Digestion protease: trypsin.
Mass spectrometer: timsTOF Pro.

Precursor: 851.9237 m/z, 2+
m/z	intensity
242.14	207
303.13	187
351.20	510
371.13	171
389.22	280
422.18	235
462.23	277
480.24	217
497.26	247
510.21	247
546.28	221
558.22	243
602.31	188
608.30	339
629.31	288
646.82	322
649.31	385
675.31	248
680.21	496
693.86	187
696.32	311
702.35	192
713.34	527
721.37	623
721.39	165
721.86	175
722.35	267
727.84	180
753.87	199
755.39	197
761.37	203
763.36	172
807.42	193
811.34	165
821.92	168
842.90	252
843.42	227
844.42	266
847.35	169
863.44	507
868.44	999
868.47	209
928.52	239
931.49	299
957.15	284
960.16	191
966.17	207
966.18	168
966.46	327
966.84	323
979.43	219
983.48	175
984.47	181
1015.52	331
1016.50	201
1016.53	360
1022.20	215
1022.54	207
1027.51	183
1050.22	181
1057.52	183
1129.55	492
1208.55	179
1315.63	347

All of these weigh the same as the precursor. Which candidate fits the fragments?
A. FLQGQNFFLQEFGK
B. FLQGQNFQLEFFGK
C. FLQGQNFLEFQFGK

Option A.

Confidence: 99%
Peak identities: 351.20 = y3+ | 480.24 = y4+ | 608.30 = y5+ | 721.39 = y6+ | 868.44 = y7+ | 1015.52 = y8+ | 1129.55 = y9+ | 629.31 = y10++ | 721.86 = y12++ | 389.22 = b3+ | 462.23 = y4-H2O+ | 649.31 = y11-NH3++ | 713.34 = y12-NH3++ | 843.42 = parent-NH3++ | 1016.53 = y8+ M+1